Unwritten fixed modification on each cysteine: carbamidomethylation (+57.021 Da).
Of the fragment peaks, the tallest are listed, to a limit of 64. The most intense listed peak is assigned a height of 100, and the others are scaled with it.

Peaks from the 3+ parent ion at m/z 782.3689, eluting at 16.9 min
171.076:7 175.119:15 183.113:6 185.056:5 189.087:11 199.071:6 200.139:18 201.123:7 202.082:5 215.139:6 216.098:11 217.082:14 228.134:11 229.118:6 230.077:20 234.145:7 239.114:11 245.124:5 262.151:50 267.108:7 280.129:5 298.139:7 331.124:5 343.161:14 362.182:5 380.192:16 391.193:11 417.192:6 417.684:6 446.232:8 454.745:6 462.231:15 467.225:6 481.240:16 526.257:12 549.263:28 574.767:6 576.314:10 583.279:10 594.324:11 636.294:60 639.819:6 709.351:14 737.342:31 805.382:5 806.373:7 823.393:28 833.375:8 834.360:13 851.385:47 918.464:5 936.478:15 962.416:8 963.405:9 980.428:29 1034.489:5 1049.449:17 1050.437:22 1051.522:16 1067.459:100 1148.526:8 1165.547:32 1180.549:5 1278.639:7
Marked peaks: {"y1 +R": 175.119, "y2 +S": 262.151, "y3 +E": 391.193, "y4 +A": 462.231, "y5 +S": 549.263, "y6 +S": 636.294, "y7 +T": 737.342, "y8 +N": 851.385, "y9 +E": 980.428, "y10 +S": 1067.459, "y11 +I": 1180.549, "b3 +LEH": 380.192, "b4 +T": 481.240, "b5 +I": 594.324, "b6 +D": 709.351, "b7 +N": 823.393, "b8 +L": 936.478, "b9++ +D": 526.257, "b10 +N": 1165.547, "b10++": 583.279, "b11 +I": 1278.639, "b11++": 639.819, "y2-NH3": 245.124, "y8-H2O": 833.375, "y8-NH3": 834.360, "y8-H2O++": 417.192, "y8-NH3++": 417.684, "y9-H2O": 962.416, "y9-NH3": 963.405, "y10-H2O": 1049.449, "y10-NH3": 1050.437, "b3-H2O": 362.182, "b5-H2O": 576.314, "b7-H2O": 805.382, "b7-NH3": 806.373, "b8-H2O": 918.464, "b10-NH3": 1148.526, "b10-NH3++": 574.767, "a2": 215.139, "TS-H2O internal": 171.076, "IS-H2O internal": 183.113, "TS internal": 189.087, "SE-H2O internal": 199.071, "NL-CO internal": 200.139, "IS internal": 201.123, "DN-CO internal": 202.082, "NT internal": 216.098, "SE internal": 217.082, "NL internal": 228.134, "ID internal": 229.118, "DN internal": 230.077, "HT internal": 239.114, "EH internal": 267.108, "SEN internal": 331.124, "IDN internal": 343.161, "HTID internal": 467.225}
Likeliest peptide: LEHTIDNLDNISENTSSAESR
Confidence: very high
Modified residues: none; Mass error: +3.0 ppm; Explained intensity: 94%; Observed mass: 2344.085 Da; Residues the ladder does not order: L1-H3

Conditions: Enzymatic digestion was performed using trypsin. Fragment spectra were generated by HCD and measured on Q Exactive.